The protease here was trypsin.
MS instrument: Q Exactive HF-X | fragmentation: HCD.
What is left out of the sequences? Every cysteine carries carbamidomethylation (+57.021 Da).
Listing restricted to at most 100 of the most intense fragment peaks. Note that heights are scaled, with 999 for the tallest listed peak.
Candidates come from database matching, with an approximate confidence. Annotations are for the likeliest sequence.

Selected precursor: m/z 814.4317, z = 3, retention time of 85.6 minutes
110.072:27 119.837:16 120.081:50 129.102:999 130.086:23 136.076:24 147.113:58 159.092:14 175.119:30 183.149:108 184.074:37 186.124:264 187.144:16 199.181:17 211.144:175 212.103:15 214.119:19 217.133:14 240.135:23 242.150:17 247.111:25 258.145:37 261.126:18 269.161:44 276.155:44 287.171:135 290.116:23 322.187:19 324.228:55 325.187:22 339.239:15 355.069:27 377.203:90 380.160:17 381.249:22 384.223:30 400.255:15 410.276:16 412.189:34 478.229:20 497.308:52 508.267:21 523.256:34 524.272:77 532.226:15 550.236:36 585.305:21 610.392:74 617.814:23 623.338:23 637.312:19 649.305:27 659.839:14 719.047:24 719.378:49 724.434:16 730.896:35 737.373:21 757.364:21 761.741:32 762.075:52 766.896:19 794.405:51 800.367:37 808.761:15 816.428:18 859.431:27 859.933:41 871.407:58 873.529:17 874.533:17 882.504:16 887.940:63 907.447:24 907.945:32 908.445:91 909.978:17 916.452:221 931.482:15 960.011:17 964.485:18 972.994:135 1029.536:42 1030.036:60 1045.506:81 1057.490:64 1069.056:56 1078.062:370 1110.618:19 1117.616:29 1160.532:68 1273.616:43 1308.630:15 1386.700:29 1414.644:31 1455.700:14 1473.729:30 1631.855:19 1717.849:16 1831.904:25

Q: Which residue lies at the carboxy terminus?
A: K, lysine.

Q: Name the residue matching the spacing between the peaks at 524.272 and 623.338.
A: The gap amounts to 99.066; the matching residue is valine (V) at residue mass 99.068.

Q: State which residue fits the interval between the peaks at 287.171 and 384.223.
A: The interval measures 97.052 and matches proline (P), residue mass 97.053.

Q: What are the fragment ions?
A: 110.07: immonium H; 120.08: immonium F; 129.10: y1-H2O; 130.09: y1-NH3; 147.11: y1; 183.15: internal-PL-CO; 186.12: internal-GK; 211.14: internal-PL; 212.10: internal-GGP; 214.12: internal-NV; 258.15: y2-H2O; 269.16: b3-H2O; 276.16: y2; 287.17: b3; 324.23: internal-PLI; 325.19: internal-IGGP; 339.24: internal-KPL; 377.20: y3; 381.25: internal-PLIG; 384.22: b4; 497.31: b5; 523.26: y9++; 524.27: y4; 610.39: b6; 623.34: y5; 637.31: y11++; 719.05: y20+++; 719.38: y6-H2O; 724.43: b8; 761.74: y21+++; 762.08: y21+++ 13C; 794.41: y7; 808.76: prec-NH3+++; 859.43: y15++; 859.93: y15++ 13C; 887.94: y16++; 907.45: y17-H2O++; 907.95: y17-NH3++; 908.45: y8; 909.98: b18++; 916.45: y17++; 964.49: y18-NH3++; 972.99: y18++; 1029.54: y19++; 1030.04: y19++ 13C; 1045.51: y9; 1069.06: y20-H2O++; 1078.06: y20++; 1160.53: y10; 1273.62: y11; 1386.70: y12; 1473.73: y13; 1717.85: y15; 1831.90: y17

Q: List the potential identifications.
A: TGKPLIGGPFSLLDHNGNVFTEK
Probability: 99%